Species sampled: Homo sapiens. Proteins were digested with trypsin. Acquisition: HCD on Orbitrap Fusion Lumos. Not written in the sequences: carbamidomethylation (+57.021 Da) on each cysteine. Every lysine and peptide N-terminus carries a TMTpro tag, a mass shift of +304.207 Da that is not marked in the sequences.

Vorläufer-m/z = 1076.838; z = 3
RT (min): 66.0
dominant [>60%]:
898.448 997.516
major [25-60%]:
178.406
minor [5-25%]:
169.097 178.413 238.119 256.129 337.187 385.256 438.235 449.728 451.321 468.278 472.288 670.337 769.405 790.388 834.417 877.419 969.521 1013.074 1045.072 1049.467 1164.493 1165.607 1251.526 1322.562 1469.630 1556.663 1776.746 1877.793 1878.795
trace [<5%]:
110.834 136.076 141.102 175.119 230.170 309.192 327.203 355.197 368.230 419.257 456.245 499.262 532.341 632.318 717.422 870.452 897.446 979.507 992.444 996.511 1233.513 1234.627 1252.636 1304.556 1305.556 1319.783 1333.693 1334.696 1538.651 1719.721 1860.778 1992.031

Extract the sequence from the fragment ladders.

Precursor record: m/z 1076.838 | charge 3+ | neutral mass 3227.492 Da.

The y ladder begins at 19.018 (water plus a proton) and is read from the C-terminus:
y1 175.119: +156.101 = R
y3 385.256: +210.137 = a gap consistent with L/I + P
y4 472.288: +87.032 = S
y5 632.318: +160.030 = C(+57.02)
y7 790.388: +158.070 = a gap consistent with A + S, or G + T
y8 877.419: +87.031 = S
y9 992.444: +115.025 = D
y10 1049.467: +57.023 = G
y11 1164.493: +115.026 = D
y12 1251.526: +87.033 = S
y13 1322.562: +71.036 = A
y14 1469.630: +147.068 = F
y15 1556.663: +87.033 = S
y16 1719.721: +163.058 = Y
y17 1776.746: +57.025 = G
y18 1877.793: +101.047 = T
From: last y ion; to: whole peptide (MH+); difference: 1350.71 = a gap (residues unknown)

The b ions, taken from the N-terminus, build up from a proton (1.007):
b1 468.278: +467.271 = Y with the terminal +304.21
b3 670.337: +202.059 = a gap consistent with A + M, or D + S
b4 769.405: +99.068 = V
b5 898.448: +129.043 = E
b6 997.516: +99.068 = V
b8 1165.607: +168.091 = a gap consistent with A + P
b9 1252.636: +87.029 = S

Between the cleavages of b 1252.636 and y 1877.793, by the precursor mass: 99.08 = V

Result: Y[202.059 Da]VEV[168.091 Da]SVTGYSFASDGDS[158.070 Da]CS[210.137 Da]R, incomplete where a mass is shown.

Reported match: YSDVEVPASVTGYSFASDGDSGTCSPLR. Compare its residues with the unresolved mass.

202.059: SD, 202.059 by calculation
168.091: PA, 168.090 by calculation
158.070: GT, 158.069 by calculation
210.137: PL, 210.137 by calculation
Whole peptide: calculated 3227.489 Da, measured 3227.492.

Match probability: 0.99
Fragment annotation:
- 175.119: y(1)
- 385.256: y(3)
- 472.288: y(4)
- 632.318: y(5)
- 790.388: y(7)
- 877.419: y(8)
- 992.444: y(9)
- 1049.467: y(10)
- 1164.493: y(11)
- 1251.526: y(12)
- 1322.562: y(13)
- 1469.630: y(14)
- 1556.663: y(15)
- 1719.721: y(16)
- 1776.746: y(17)
- 1877.793: y(18)
- 468.278: b(1)
- 670.337: b(3)
- 769.405: b(4)
- 898.448: b(5)
- 997.516: b(6)
- 1165.607: b(8)
- 1252.636: b(9)
- 368.230: y(3)-NH3
- 1233.513: y(12)-H2O
- 1304.556: y(13)-H2O
- 1538.651: y(15)-H2O
- 1860.778: y(18)-NH3
- 979.507: b(6)-H2O
- 1234.627: b(9)-H2O
- 1333.693: b(10)-H2O
- 870.452: a(5)
- 969.521: a(6)
- 141.102: int(PA-CO)
- 169.097: int(PA)
- 238.119: int(PAS-H2O)
- 256.129: int(PAS)
- 355.197: int(VPAS)
- 456.245: int(PASVT)
- 136.076: immonium Y
- 1305.556: y(13)-H2O isotope
- 1334.696: b(10)-H2O isotope
- 1878.795: y(18) isotope